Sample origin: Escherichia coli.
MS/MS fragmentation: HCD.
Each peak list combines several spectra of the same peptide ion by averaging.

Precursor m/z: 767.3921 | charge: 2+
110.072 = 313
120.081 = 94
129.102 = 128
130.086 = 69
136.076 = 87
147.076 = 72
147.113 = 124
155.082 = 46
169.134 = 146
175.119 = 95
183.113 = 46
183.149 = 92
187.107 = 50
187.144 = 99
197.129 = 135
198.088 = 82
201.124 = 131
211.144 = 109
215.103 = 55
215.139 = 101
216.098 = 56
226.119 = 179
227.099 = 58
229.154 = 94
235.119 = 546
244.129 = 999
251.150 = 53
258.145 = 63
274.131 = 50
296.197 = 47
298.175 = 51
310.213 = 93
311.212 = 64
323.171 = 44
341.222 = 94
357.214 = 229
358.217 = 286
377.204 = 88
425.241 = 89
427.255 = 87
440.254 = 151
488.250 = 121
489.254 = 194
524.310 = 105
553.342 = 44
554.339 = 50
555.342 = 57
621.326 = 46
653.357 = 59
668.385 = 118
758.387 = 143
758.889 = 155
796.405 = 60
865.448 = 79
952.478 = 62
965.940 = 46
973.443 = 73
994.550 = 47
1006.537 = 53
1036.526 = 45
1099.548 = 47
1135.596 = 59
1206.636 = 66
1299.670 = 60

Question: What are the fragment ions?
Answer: y1 147.113; y3 377.204; y5 621.326; y7 865.448; y8 952.478; y9 1099.548; y11 1299.670; b2 235.119; y1-H2O 129.102; y1-NH3 130.086; y2-H2O 258.145; p-H2O++ 758.387; internal PSL 298.175; internal PFML 489.254; immonium H 110.072; immonium F 120.081; p-H2O++ 13C 758.889

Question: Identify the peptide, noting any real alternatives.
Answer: HPSLFSPFMLTEK
Estimated confidence: very strong

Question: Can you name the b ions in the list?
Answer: b2.

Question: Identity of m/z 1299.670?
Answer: What appears at m/z 1299.670 is y11, namely the last 11 residues (SLFSPFMLTEK), charge 1+.